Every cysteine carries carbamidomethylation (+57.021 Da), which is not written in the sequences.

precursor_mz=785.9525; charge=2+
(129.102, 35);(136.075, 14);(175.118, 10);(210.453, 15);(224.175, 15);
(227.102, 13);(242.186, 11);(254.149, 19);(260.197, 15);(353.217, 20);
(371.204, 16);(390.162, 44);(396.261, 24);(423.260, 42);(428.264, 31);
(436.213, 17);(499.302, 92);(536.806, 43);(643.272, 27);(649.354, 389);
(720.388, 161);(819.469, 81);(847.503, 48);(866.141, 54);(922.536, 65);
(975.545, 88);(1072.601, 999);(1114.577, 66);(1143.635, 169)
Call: KLWAPGVVAPEYLK (0.99)
Mods: none
Elemental formula: C77H119N17O18
Matched intensity: 90%
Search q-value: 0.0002
Order taken from the database: K1-L2, G6-V7, P10-E11, L13-K14
Annotated peaks: 1072.601 (y10) | 649.354 (y5) | 1143.635 (y11) | 720.388 (y6) | 499.302 (b4) | 975.545 (y9) | 819.469 (y7) | 922.536 (b9) | 390.162 (int(PEY)) | 536.806 (y10++) | 423.260 (y3) | 129.102 (y1-H2O) | 428.264 (b3) | 353.217 (int(PGVV)) | 254.149 (int(PGV)) | 371.204 (int(LWA)) | 260.197 (y2) | 224.175 (b2-H2O) | 136.075 (immonium Y) | 227.102 (int(PE)) | 242.186 (b2)

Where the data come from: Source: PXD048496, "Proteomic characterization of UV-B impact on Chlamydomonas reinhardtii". The sample under study is from Chlamydomonas reinhardtii. Conditions of this sample: material: cells, membrane-enriched pellet; treatment: UV-B; time: 16 h; medium: High Salt Medium. Proteolysis was carried out with trypsin. The mass spectrometer was Q Exactive HF.